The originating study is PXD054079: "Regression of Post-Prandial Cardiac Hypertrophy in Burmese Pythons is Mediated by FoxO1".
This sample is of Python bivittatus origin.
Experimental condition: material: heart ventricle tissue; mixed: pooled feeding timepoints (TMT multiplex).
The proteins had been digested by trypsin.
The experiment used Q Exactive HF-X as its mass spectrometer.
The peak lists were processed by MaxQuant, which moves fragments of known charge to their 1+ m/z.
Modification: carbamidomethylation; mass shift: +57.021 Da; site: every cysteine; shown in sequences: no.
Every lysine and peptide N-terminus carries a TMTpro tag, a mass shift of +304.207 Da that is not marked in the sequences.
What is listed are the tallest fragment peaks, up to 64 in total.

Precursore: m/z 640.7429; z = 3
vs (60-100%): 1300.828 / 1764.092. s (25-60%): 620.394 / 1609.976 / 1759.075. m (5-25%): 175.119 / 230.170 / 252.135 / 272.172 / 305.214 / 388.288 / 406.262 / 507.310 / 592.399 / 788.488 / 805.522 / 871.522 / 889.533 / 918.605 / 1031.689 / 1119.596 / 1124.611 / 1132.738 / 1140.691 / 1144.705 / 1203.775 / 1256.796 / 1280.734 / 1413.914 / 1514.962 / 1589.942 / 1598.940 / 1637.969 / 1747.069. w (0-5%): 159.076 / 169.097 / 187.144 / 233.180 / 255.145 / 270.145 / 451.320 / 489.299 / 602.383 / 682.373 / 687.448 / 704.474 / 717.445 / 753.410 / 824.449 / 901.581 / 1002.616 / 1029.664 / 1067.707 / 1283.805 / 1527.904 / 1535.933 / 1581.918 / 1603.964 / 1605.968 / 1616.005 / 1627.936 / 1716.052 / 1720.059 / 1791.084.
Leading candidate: TTLPATILTKPR, secure
Molecular formula: C75[13C]14H156N18[15N]4O23
Theoretical neutral mass: 1919.2065 Da
Mass error: +0.2 ppm
Matched intensity: 50%
Bond coverage: 11 of 11
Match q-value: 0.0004
Protein: Titin (TTN, A0A9F5I8Y1)
Precursor neutral mass: 1919.207 Da
Stretches of unproven order: none
Ion assignments:
169.097,internal PA
175.119,y1
252.135,internal PAT-H2O
255.145,y2-NH3
270.145,internal PAT
272.172,y2
305.214,whole tag
406.262,b1
489.299,b2-H2O
507.310,b2
592.399,a3
620.394,b3
687.448,y3-NH3
704.474,y3
717.445,b4
788.488,b5
805.522,y4
871.522,b6-H2O
889.533,b6
901.581,y5-NH3
918.605,y5
1002.616,b7
1031.689,y6
1132.738,y7
1203.775,y8
1283.805,y9-NH3
1300.828,y9
1413.914,y10
1514.962,y11